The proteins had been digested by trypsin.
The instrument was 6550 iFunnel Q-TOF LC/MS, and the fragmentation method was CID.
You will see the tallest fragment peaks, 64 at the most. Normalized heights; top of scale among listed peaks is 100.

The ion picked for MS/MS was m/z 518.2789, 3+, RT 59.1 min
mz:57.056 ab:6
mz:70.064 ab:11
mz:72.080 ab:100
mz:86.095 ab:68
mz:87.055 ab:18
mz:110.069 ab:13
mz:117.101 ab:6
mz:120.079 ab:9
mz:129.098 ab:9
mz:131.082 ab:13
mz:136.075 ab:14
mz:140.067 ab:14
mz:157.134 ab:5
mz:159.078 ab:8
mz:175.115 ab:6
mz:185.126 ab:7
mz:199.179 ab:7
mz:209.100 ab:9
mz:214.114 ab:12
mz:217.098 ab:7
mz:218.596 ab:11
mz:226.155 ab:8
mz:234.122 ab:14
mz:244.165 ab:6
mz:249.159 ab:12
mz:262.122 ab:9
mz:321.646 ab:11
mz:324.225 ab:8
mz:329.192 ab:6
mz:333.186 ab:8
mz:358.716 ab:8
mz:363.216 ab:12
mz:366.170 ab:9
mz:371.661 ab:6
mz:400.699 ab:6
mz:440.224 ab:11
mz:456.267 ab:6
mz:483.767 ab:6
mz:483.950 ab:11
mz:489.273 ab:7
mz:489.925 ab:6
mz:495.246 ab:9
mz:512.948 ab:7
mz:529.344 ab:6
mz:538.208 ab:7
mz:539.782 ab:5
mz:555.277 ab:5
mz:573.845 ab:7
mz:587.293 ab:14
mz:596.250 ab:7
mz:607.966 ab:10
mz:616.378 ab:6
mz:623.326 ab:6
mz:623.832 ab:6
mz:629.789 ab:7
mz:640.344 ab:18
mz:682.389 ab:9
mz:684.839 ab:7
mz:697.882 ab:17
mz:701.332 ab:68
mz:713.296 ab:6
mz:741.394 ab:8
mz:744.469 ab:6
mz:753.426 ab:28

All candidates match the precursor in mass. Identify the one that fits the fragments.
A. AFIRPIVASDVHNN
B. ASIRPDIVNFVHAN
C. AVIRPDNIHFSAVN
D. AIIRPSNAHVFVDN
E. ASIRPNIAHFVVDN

B
Matches among the b and y ions: 1 for A, 10 for B, 1 for C, 2 for D and 3 for E.

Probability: 0.99
Peaks accounted for:
  440.22 y4+
  587.29 y5+
  701.33 y6+
  400.70 y7++
  697.88 y12++
  741.39 y13++
  159.08 b2+
  640.34 b6+
  753.43 b7+
  483.77 b9++
  623.33 b6-NH3+
  131.08 a2+
  244.17 a3+
  70.06 imm(P)
  72.08 imm(V)
  86.10 imm(L/I)
  87.06 imm(N)
  110.07 imm(H)
  120.08 imm(F)